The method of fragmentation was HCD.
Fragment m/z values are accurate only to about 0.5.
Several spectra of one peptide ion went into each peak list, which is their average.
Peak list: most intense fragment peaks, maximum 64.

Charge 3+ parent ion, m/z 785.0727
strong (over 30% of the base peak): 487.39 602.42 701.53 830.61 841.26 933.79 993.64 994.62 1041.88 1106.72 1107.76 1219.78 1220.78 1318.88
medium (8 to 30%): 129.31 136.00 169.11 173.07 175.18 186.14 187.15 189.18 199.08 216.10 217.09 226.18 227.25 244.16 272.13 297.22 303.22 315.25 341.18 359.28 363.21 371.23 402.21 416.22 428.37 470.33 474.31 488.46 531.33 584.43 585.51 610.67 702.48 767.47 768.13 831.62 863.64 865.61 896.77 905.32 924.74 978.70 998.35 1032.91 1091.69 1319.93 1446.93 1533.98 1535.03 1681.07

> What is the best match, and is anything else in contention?
DGVSEGQFSQVLLYEVDAIRK - firm

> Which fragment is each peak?
mz,ion
173.07,b2
244.16,a3 or y4 2+
272.13,b3
303.22,y2
341.18,b4-H2O
359.28,b4
470.33,b5-H2O
487.39,y4
488.46,y4 isotope
584.43,y5-H2O
602.42,y5
610.67,y10 2+
701.53,y6
702.48,y6 isotope
767.47,y13 2+
830.61,y7
831.62,y7 isotope
841.26,y14 2+
905.32,y15 2+
933.79,y16 2+
993.64,y8
994.62,y8 isotope
998.35,y17 2+
1041.88,y18 2+
1106.72,y9
1107.76,y9 isotope
1219.78,y10
1220.78,y10 isotope
1318.88,y11
1319.93,y11 isotope
1446.93,y12
1533.98,y13
1535.03,y13 isotope
1681.07,y14

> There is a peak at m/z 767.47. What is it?
At m/z 767.47: y13 2+, corresponding to the last 13 residues (SQVLLYEVDAIRK), charge 2+.

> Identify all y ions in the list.
y2, y4, y5, y6, y7, y8, y9, y10, y11, y12, y13, y14, y15, y16, y17 and y18.

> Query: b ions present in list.
b2, b3 and b4.